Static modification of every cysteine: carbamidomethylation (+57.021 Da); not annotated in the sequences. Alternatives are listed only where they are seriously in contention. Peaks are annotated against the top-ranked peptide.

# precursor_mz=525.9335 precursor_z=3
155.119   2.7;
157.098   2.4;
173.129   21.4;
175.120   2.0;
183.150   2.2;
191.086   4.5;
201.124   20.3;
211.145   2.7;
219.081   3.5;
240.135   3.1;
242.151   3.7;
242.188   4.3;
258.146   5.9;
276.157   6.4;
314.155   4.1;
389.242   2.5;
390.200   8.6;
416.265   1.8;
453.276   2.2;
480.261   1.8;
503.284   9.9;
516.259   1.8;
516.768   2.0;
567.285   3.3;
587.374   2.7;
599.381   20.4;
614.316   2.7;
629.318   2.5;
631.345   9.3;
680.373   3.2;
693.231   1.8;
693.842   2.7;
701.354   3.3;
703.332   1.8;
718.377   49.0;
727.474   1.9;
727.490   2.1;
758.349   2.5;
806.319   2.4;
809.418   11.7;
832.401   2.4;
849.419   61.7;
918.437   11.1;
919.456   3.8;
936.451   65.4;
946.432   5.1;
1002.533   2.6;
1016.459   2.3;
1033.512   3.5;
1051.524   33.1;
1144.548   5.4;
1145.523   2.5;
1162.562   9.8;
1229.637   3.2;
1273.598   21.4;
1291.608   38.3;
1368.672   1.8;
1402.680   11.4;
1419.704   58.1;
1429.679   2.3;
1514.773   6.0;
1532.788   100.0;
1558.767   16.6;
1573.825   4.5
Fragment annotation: y2 +EK 276.157, y3 +L 389.242, y5 +PL 599.381, y6 +K 727.474, y8 +CD 1002.533, y9 +C 1162.562, y10 +E 1291.608, b11 1429.679, y2-H2O 258.146, y9-H2O 1144.548, y10-H2O 1273.598
Call: LK[Carbamyl]ECCDKPLLEK (likely); or [Carbamyl]-LKECCDKPLLEK (unlikely)
The fragments leave the site open.
From protein: Albumin (ALB, P02769)
Species: Bos taurus
Neutral mass: 1574.779 Da

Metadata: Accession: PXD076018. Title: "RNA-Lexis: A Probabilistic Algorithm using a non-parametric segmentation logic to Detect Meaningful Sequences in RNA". The analysed material came from Homo sapiens. Protease for the digest: trypsin. MS used: Orbitrap Exploris 480. The peak lists were processed by MaxQuant, which moves fragments of known charge to their 1+ m/z.